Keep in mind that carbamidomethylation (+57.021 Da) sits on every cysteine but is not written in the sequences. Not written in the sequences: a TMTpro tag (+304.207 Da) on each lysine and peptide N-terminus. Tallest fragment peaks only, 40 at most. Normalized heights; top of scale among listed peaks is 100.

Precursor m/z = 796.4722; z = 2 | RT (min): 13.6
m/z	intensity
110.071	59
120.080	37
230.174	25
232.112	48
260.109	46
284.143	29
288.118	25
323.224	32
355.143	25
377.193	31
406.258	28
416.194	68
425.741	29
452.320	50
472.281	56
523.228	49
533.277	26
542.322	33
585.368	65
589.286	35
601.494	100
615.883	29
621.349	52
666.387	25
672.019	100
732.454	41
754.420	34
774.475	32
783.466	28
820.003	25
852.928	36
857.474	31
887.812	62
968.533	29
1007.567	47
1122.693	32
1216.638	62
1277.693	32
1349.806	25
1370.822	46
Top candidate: TM[Oxidation]LLLDILPSR, 90%
Theoretical neutral mass: 1590.9340 Da | Bonds covered: 4 of 10 | Measured neutral mass: 1590.930 Da
Fragment annotation:
y4 472.281
y5 585.368
b1 406.258
b3 666.387
b6 1007.567

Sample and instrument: Species: Homo sapiens. Recorded for this sample: run type: fraction series; material: spinal cord tissue; extract: high-pH reversed-phase peptide fraction; fraction: 23. The digest was prepared with trypsin. Mass spectrometer Orbitrap Astral, fragmentation HCD.